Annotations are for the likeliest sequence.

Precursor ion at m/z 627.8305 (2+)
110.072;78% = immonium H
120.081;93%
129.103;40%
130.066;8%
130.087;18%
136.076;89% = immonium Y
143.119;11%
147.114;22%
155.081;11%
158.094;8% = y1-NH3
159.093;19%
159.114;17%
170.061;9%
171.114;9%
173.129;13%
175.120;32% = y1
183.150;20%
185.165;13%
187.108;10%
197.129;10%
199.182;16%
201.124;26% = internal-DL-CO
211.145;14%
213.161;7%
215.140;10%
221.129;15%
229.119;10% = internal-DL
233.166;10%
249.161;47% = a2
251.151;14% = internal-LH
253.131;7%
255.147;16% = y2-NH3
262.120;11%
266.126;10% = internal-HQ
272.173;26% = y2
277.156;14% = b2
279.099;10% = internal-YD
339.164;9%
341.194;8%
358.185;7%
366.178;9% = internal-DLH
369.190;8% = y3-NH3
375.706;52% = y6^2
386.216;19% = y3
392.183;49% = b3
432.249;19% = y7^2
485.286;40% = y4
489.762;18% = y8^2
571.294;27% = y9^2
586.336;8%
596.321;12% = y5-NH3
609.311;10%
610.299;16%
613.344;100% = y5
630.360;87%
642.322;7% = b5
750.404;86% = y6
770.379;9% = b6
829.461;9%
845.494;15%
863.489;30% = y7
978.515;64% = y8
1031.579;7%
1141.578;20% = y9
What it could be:
1. IYDLHQVNPR (almost certain)
Mods: none
Monoisotopic mass: 1253.6517 Da
Explained intensity: 62%
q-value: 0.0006

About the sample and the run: The protein sample was treated with trypsin for digestion. Fragmentation used: HCD.